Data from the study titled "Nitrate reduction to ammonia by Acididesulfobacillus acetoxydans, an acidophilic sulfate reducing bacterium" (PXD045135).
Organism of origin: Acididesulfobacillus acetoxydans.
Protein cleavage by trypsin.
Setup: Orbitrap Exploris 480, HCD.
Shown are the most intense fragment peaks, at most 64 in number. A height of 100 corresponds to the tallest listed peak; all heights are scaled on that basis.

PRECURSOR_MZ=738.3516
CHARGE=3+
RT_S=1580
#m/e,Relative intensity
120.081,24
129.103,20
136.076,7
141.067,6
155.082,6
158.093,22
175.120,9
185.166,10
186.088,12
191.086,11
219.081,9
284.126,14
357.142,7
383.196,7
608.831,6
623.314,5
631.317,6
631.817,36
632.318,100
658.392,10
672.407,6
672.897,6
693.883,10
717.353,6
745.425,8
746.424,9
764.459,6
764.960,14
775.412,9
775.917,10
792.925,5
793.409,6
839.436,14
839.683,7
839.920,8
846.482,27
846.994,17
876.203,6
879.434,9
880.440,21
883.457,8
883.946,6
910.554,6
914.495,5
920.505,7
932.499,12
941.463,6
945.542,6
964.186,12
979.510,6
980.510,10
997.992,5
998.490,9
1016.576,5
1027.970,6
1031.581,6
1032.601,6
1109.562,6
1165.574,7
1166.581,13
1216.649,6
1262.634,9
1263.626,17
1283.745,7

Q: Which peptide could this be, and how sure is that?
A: M(ox)ANDSEYGLGGAVWTKDINR
Certainty: near certain, 99%

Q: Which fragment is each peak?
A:
136.076,imm(Y)
155.082,b(2)-CH4SO
158.093,y(1)-NH3
175.120,y(1)
191.086,a(2)
219.081,b(2)
608.831,y(11)(2+)
693.883,y(13)(2+)
746.424,y(6)
775.412,y(14)(2+)
775.917,y(14)(2+) M+1
839.920,y(15)(2+)
883.457,y(16)(2+)
914.495,y(7)-H2O
932.499,y(7)
997.992,y(18)(2+)
998.490,y(18)(2+) M+1
1031.581,y(8)
1216.649,y(11)

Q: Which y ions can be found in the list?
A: y1, y6, y7, y8, y11, y13, y14, y15, y16 and y18.

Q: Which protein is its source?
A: Aldehyde dehydrogenase B (DEACI_0771, A0A8S0WW96), residues 407 to 426.

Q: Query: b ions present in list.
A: b2.

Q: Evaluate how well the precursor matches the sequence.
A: The mass error is +5.0 ppm, as the calculated m/z is 738.3479.